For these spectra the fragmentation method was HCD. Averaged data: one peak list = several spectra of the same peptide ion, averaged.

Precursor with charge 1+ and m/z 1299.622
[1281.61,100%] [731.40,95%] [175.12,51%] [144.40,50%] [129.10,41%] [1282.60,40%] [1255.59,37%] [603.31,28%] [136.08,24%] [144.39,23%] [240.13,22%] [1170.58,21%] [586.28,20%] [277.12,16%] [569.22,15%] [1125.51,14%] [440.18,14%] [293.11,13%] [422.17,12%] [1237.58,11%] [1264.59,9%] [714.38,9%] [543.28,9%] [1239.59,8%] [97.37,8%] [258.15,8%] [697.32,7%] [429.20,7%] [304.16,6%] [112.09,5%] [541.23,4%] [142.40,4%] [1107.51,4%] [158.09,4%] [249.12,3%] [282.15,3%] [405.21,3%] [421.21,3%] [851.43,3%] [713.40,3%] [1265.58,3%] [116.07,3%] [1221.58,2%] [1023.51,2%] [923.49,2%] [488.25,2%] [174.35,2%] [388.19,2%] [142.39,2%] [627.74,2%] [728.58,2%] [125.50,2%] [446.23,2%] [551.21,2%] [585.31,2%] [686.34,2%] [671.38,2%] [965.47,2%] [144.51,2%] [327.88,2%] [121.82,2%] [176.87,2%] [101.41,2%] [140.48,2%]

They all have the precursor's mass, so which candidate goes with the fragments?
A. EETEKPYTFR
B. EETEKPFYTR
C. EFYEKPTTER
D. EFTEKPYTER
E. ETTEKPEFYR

Option C: EFYEKPTTER. Counting the matched b and y ions gives 4 for A, 4 for B, 12 for C, 7 for D and 4 for E.

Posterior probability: 99%
Fragment matches: 112.09 -> immonium R-NH3, 136.08 -> immonium Y, 175.12 -> y1, 240.13 -> internal-EK-H2O, 249.12 -> a2, 258.15 -> internal-EK, 277.12 -> b2, 293.11 -> internal-YE, 304.16 -> y2, 405.21 -> y3, 421.21 -> internal-YEK, 429.20 -> internal-PTTE, 440.18 -> b3, 488.25 -> y4-H2O, 541.23 -> a4, 569.22 -> b4, 586.28 -> y5-NH3, 603.31 -> y5, 697.32 -> b5, 713.40 -> y6-H2O, 714.38 -> y6-NH3, 731.40 -> y6, 1023.51 -> y8, 1107.51 -> b9-H2O, 1125.51 -> b9, 1170.58 -> y9, 1281.61 -> p-H2O, 1282.60 -> p-NH3